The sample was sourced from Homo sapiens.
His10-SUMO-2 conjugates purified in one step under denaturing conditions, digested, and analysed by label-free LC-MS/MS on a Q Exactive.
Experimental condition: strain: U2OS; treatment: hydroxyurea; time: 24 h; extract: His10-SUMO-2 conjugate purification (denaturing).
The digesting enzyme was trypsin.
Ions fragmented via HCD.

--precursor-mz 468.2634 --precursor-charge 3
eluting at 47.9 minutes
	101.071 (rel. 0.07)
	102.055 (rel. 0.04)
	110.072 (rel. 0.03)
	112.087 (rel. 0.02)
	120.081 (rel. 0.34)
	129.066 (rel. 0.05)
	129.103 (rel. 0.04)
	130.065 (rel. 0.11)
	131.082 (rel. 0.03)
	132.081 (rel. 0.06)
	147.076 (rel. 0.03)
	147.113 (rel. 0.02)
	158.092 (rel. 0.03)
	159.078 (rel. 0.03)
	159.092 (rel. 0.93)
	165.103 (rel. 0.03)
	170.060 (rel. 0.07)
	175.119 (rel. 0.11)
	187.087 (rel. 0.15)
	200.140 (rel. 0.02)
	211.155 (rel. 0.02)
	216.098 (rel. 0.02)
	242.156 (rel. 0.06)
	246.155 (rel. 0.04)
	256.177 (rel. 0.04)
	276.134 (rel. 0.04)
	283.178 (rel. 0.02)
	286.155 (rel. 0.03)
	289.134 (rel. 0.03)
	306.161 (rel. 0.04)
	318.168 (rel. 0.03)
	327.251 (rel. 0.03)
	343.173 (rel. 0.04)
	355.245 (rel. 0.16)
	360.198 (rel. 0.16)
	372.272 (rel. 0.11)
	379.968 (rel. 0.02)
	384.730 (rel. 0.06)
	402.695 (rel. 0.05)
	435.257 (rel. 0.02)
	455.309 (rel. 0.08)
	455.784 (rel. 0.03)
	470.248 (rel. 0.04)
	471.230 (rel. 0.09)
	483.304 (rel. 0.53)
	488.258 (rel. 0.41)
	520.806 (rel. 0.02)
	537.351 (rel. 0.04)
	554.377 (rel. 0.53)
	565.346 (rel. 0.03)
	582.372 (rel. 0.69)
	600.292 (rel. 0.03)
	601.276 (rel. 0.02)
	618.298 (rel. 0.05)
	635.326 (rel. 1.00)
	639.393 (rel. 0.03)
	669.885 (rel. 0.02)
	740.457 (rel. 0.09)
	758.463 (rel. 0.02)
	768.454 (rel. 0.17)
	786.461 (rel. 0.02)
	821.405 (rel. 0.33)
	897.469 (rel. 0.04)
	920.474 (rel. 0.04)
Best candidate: RVVQVWFQNAR (confident, 99%)
Mods: none | Formula: C64H99N21O15 | Precursor error: +3.9 ppm | Bonds covered: 9 of 10 | Precursor neutral mass: 1401.768 Da | Stretches of unproven order: R1-V2
Fragment assignments: 101.07 -> Imm-Q | 112.09 -> Imm-R-NH3 | 120.08 -> b2-NH3++ | 158.09 -> y1-NH3 | 159.09 -> Imm-W | 175.12 -> y1 | 242.16 -> b4++ | 246.16 -> y2 | 256.18 -> b2 | 276.13 -> int(FQ) | 283.18 -> b5-NH3++ | 286.16 -> int(VW) | 318.17 -> y5++ | 327.25 -> a3 | 343.17 -> y3-NH3 | 355.25 -> b3 | 360.20 -> y3 | 384.73 -> b6++ | 402.70 -> y6-NH3++ | 455.31 -> a4 | 470.25 -> y4-H2O | 471.23 -> y4-NH3 | 483.30 -> b4 | 488.26 -> y4 | 554.38 -> a5 | 565.35 -> b5-NH3 | 582.37 -> b5 | 618.30 -> y5-NH3 | 635.33 -> y5 | 740.46 -> a6 | 768.45 -> b6 | 821.41 -> y6 | 920.47 -> y7